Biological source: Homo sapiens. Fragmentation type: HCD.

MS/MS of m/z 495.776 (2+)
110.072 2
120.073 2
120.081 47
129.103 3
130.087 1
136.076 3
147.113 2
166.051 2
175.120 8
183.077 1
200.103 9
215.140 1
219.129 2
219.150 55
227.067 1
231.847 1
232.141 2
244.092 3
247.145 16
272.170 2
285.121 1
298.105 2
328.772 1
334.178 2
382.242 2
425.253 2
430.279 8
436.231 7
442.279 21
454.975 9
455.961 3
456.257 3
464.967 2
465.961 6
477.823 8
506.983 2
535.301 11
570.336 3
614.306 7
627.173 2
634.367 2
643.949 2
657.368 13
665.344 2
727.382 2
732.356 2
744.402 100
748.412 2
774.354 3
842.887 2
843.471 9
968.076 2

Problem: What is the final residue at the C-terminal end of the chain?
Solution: That is arginine (R).

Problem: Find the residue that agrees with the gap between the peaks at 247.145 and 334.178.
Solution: It works out to 87.033, which fits serine (S) (residue mass 87.032).

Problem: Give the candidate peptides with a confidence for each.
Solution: FVSSQPLGR, confident

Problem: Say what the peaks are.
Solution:
- imm(F), 120.081
- y1, 175.120
- a2, 219.150
- y2, 232.141
- b2, 247.145
- b3, 334.178
- y4-NH3, 425.253
- y4, 442.279
- y5, 570.336
- y6, 657.368
- y7-NH3, 727.382
- y7, 744.402
- y8, 843.471